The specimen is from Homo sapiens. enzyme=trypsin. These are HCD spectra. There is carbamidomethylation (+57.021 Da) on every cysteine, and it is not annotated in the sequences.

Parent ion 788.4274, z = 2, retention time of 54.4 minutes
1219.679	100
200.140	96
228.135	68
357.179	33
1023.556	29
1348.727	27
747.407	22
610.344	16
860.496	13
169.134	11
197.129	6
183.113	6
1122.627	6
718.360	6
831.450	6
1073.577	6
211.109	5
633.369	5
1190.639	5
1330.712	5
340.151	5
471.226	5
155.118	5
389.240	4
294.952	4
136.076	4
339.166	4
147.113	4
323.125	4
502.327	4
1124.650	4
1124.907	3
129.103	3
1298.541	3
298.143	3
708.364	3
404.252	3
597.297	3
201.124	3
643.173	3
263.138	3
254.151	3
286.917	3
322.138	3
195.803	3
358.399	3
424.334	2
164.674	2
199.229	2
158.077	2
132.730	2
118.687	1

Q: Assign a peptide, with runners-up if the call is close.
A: NIEPVYLNMLLEK
ID confidence: high

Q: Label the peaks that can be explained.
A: y1 147.113; y3 389.240; y4 502.327; y5 633.369; y6 747.407; y7 860.496; y8 1023.556; y9 1122.627; y10 1219.679; y10^2 610.344; y11 1348.727; b2 228.135; b3 357.179; y1-H2O 129.103; y11-H2O 1330.712; b2-NH3 211.109; b3-H2O 339.166; b3-NH3 340.151; a2 200.140; internal-PV-CO 169.134; internal-PV 197.129; internal-VY 263.138; internal-PVYLNM 718.360; imm Y 136.076

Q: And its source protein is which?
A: Serine/threonine-protein kinase ATR (ATR, Q13535), residues 312 to 324.

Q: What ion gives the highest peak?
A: mz=1219.679; ion=y10; description=the last 10 residues (PVYLNMLLEK), charge 1+